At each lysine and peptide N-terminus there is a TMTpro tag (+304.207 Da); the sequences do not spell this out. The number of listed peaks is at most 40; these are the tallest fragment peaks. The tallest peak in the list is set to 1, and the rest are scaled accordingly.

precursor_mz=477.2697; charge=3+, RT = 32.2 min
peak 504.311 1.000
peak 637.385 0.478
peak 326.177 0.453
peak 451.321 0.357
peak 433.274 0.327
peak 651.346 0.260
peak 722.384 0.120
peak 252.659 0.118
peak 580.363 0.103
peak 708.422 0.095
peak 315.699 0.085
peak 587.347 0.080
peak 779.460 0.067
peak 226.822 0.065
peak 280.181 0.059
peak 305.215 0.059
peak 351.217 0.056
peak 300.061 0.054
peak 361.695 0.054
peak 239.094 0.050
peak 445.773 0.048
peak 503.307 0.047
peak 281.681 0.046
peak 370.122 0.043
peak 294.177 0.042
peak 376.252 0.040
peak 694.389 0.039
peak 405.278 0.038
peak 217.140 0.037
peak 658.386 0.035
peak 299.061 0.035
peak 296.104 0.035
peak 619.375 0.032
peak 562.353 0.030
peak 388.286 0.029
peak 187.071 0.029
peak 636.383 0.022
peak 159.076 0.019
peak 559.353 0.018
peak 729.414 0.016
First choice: QAM(+15.99)AAGEK (near certain)
Molecular formula: C48[13C]14H106N12[15N]4O19S
Calculated monoisotopic mass: 1428.7892 Da
Mass error: -1.3 ppm
Explained intensity: 70%
Bonds covered: 7 of 7
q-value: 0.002
Precursor neutral mass: 1428.787 Da
Fragment matches:
ion	m/z
b2	504.311
y3	637.385
y1	451.321
b1	433.274
b3	651.346
b4	722.384
y2	580.363
y4	708.422
b3-CH4SO	587.347
y5	779.460
intact tag	305.215
y2-H2O++	281.681
a4	694.389
a1	405.278
b4-CH4SO	658.386
y3-H2O	619.375
y2-H2O	562.353
internal GE	187.071
internal GE-CO	159.076

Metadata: Cleavage enzyme: trypsin. Data were collected on Orbitrap Fusion Lumos.